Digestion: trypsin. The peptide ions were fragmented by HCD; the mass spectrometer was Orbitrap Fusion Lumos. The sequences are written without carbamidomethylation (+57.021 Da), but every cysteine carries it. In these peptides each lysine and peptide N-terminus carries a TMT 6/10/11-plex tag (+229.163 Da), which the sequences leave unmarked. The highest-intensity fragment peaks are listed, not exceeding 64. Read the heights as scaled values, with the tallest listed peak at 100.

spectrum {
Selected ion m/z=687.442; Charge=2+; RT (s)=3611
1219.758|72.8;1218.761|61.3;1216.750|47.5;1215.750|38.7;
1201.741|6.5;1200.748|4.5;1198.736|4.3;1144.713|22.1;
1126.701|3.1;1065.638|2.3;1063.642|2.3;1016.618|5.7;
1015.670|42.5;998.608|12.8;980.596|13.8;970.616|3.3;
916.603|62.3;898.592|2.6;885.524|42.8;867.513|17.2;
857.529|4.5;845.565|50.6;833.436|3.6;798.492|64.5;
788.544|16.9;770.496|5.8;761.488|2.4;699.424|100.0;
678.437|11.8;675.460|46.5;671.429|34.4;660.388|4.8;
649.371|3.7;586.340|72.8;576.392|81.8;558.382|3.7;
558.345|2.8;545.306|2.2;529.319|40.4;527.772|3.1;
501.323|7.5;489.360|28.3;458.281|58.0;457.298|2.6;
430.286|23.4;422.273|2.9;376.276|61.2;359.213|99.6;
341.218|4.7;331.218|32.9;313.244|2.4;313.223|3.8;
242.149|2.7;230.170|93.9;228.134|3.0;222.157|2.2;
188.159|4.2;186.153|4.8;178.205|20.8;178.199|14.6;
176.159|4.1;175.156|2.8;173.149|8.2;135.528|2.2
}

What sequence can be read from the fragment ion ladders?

The neutral mass is 1372.869 Da for the 2+ precursor at m/z 687.442.

y series from the C-terminal end, starting value H2O + H+ (19.018):
y1 376.276: +357.258 = K(+229.16)
y2 489.360: +113.084 = L/I
y3 576.392: +87.032 = S
y4 675.460: +99.068 = V
y5 788.544: +113.084 = L/I
y6 845.565: +57.021 = G
y7 916.603: +71.038 = A
y8 1015.670: +99.067 = V
Final y -> MH+: 358.21 = E with the terminal +229.16

b series from the N-terminal end, starting value H+ (1.007):
b1 359.213: +358.206 = E with the terminal +229.16
b2 458.281: +99.068 = V
b3 529.319: +71.038 = A
b4 586.340: +57.021 = G
b5 699.424: +113.084 = L/I
b6 798.492: +99.068 = V
b7 885.524: +87.032 = S
b8 998.608: +113.084 = L/I
Spacing between the final b ion and MH+ minus water: 357.26 = K(+229.16)

For the matched peptide, EVAGLVSLK, the calculated mass is 1372.870 Da. Telling L from I takes more than these masses.

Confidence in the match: confident
Fragment assignments: 228.134 int(VAG), 230.170 tag ion, 242.149 int(AGL), 331.218 a1, 341.218 int(VAGL), 359.213 b1, 376.276 y1, 430.286 a2, 458.281 b2, 489.360 y2, 501.323 a3, 529.319 b3, 558.345 a4, 558.382 y3-H2O, 576.392 y3, 586.340 b4, 671.429 a5, 675.460 y4, 678.437 prec-H2O 2+, 699.424 b5, 770.496 a6, 788.544 y5, 798.492 b6, 845.565 y6, 857.529 a7, 867.513 b7-H2O, 885.524 b7, 898.592 y7-H2O, 916.603 y7, 970.616 a8, 980.596 b8-H2O, 998.608 b8, 1015.670 y8